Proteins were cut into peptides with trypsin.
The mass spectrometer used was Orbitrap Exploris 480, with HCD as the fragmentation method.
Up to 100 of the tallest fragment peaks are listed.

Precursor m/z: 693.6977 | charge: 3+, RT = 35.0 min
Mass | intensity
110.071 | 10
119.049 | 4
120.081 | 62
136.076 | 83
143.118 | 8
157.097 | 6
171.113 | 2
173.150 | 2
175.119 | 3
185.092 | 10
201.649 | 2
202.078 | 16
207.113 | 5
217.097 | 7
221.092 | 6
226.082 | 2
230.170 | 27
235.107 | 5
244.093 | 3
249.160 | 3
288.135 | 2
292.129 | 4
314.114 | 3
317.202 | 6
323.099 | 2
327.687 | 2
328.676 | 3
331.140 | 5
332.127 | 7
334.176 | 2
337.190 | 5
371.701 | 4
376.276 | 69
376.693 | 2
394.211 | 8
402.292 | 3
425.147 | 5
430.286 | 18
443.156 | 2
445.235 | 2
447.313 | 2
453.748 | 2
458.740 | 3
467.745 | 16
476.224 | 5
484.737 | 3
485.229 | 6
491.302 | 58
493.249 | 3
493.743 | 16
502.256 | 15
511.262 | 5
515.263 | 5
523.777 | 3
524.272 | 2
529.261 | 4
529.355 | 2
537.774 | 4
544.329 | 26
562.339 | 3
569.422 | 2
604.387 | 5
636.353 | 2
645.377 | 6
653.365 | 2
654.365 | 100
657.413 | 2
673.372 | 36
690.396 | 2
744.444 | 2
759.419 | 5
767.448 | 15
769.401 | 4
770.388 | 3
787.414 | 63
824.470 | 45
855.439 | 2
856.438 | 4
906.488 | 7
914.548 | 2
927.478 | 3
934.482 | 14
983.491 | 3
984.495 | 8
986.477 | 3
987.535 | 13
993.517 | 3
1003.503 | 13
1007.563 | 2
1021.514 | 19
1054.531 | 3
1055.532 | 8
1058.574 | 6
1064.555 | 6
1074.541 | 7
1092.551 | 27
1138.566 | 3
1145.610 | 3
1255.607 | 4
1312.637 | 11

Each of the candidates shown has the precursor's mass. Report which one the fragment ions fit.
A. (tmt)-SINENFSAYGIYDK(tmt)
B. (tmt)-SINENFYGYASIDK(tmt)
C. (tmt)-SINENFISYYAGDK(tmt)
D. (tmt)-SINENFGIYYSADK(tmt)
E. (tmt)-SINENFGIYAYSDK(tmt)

(tmt)-SINENFSAYGIYDK(tmt), candidate A. Counting the matched b and y ions gives 19 for A, 10 for B, 9 for C, 10 for D and 9 for E.

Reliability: 99%
What each peak is: 654.365 -> y3; 136.076 -> immonium Y; 376.276 -> y1; 787.414 -> b5; 120.081 -> immonium F; 491.302 -> y2; 824.470 -> y5; 673.372 -> b4; 230.170 -> intact tag; 1092.551 -> b8; 544.329 -> b3; 1021.514 -> b7; 430.286 -> b2; 767.448 -> y4; 934.482 -> b6; 987.535 -> y6; 1003.503 -> b7-H2O; 1312.637 -> b10; 143.118 -> int. GI-CO; 1074.541 -> b8-H2O; 217.097 -> int. FS-H2O; 906.488 -> a6; 1064.555 -> a8; 317.202 -> b1; 221.092 -> int. YG; 645.377 -> a4; 1058.574 -> y7; 235.107 -> int. FS; 207.113 -> int. FS-CO; 759.419 -> a5; 292.129 -> int. AYG; 1255.607 -> b9; 769.401 -> b5-H2O; 244.093 -> int. NE; 402.292 -> a2; 1145.610 -> y8; 770.388 -> b5-NH3; 993.517 -> a7; 171.113 -> int. GI; 226.082 -> int. NE-H2O; 636.353 -> y3-H2O; 334.176 -> int. YGI; 327.687 -> y3++